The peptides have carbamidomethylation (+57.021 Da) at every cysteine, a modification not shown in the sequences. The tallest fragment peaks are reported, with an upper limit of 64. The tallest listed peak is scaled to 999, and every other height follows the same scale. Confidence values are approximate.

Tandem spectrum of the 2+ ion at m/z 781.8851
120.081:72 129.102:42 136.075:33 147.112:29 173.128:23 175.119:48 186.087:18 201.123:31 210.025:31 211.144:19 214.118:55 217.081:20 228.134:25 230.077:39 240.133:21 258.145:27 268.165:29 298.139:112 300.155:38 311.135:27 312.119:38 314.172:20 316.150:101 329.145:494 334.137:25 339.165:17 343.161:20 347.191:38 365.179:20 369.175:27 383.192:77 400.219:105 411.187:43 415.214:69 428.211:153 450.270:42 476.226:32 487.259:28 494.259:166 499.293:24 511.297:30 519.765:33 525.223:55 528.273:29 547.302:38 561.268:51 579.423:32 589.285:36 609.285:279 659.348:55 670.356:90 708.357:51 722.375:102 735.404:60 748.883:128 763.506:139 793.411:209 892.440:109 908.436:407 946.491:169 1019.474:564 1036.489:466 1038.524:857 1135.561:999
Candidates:
1) VNDVVQDAIDFAEK (0.99)
Calculated mass: 1561.7624 Da
Bond coverage: 11 of 13
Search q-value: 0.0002
Protein: Pyruvate dehydrogenase E1 component subunit alpha (PPAR00522_LOCUS15336, A0A7S0VE74)
Fragment assignments:
y10: 1135.56
y9-NH3: 1019.47
b3: 329.15
y9: 1036.49
y8: 908.44
y5: 609.29
y7: 793.41
y4: 494.26
b4: 428.21
a4: 400.22
y6: 722.38
imm(F): 120.08
b2: 214.12
b4-NH3: 411.19
y1-H2O: 129.10
internal ND: 230.08
internal DAI: 300.16
b3-NH3: 312.12
y3: 347.19
y1: 147.11
b3-H2O: 311.14
y2-H2O: 258.15
internal DFA: 334.14
internal VQ: 228.13
internal DVV: 314.17
internal VQD: 343.16

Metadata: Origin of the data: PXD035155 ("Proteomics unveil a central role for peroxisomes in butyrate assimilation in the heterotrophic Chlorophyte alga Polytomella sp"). Sampled organism(s): Polytomella sp. SAG 198.80. Sample details: strain: SAG 198.80; material: cells; medium: HBP medium with butyrate (1 gC/L); time: exponential growth phase. Protease: trypsin. Instrument | Q Exactive HF.